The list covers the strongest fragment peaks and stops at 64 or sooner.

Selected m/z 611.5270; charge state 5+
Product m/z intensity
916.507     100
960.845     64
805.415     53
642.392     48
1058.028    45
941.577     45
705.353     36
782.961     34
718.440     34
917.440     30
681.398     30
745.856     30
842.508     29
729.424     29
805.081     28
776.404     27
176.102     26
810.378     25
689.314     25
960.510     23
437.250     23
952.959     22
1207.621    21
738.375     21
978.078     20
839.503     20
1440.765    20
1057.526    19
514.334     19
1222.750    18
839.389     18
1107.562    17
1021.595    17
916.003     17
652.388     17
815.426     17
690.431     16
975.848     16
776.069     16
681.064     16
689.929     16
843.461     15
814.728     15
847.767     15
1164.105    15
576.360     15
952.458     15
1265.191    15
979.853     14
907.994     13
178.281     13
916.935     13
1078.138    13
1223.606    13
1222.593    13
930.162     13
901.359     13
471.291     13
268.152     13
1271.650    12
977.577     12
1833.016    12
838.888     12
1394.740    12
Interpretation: TGKPIQSLVLPARGEIIYSLDGSDC[Carbamidomethyl]VHK - 99%
PTMs: carbamidomethylation on C25
Theoretical neutral mass: 3052.6016 Da
Precursor error: -1.0 ppm
Bond coverage: 17 of 27
Protein match: NACHT and WD repeat domain-containing protein 2 (Nwd2, Q6P5U7)
Taxon: Mus musculus
Measured neutral mass: 3052.599 Da
Residues the ladder does not order: T1-G2, K3-I5, L10-P11, I17-Y18, D21-D24, C25-V26, H27-K28
Assignments:
mz,ion
960.845,z26³⁺ M+1
805.415,z22³⁺ M+1
642.392,c6
1058.028,z19²⁺ M+1
941.577,c9
705.353,z19³⁺
782.961,c15²⁺
718.440,c14²⁺
681.398,c19³⁺ M+1
745.856,z13²⁺
842.508,c8
729.424,c7
805.081,z22³⁺
776.404,z21³⁺ M+1
176.102,c2
810.378,z14²⁺
689.314,z12²⁺
960.510,z26³⁺
952.959,z17²⁺ M+1
738.375,z20³⁺
978.078,c18²⁺ M+1
839.503,c16²⁺
1057.526,z19²⁺
514.334,c5
1222.750,c12
839.389,z15²⁺ M+1
690.431,c13²⁺ M+1
776.069,z21³⁺
681.064,c19³⁺
689.929,c13²⁺
843.461,c24³⁺
847.767,z23³⁺
576.360,c11²⁺
952.458,z17²⁺
916.935,z16²⁺
901.359,z8
471.291,c9²⁺
268.152,z2
977.577,c18²⁺
838.888,z15²⁺

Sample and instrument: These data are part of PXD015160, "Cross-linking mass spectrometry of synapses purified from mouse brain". Organism of origin: Mus musculus. Conditions of this sample: material: hippocampal synaptosomes; treatment: DSSO cross-linking. Proteolysis: trypsin. How were the spectra acquired? On LTQ Orbitrap, using ETD.